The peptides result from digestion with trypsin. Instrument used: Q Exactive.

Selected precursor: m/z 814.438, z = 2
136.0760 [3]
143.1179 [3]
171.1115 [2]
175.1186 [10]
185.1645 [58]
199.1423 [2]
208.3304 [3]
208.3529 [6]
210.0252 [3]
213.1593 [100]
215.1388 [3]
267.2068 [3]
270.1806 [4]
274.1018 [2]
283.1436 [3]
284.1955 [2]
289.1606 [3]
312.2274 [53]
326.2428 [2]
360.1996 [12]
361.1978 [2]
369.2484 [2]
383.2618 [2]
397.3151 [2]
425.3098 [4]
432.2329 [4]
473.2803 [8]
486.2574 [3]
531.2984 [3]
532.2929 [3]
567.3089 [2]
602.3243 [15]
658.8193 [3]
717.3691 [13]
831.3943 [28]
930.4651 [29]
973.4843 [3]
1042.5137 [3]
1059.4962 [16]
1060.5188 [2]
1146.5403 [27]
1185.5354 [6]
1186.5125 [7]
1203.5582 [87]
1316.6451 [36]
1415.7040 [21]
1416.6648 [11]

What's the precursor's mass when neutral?
Take the m/z, subtract 1.00728, multiply what remains by 2, and you get 1626.861 Da.

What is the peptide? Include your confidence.
IVVLGSEVNDEIANR
Est. probability: 99%

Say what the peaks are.
m/z 175.1186: y1
m/z 289.1606: y2
m/z 360.1996: y3
m/z 473.2803: y4
m/z 602.3243: y5
m/z 831.3943: y7
m/z 930.4651: y8
m/z 1059.4962: y9
m/z 1146.5403: y10
m/z 1203.5582: y11
m/z 1316.6451: y12
m/z 658.8193: y12^2
m/z 1415.7040: y13
m/z 213.1593: b2
m/z 312.2274: b3
m/z 425.3098: b4
m/z 1185.5354: y11-18
m/z 1186.5125: y11-17
m/z 185.1645: a2
m/z 397.3151: a4
m/z 143.1179: internal LG-28
m/z 171.1115: internal LG
m/z 199.1423: internal VV
m/z 270.1806: internal VLG
m/z 274.1018: internal GSE
m/z 369.2484: internal VVLG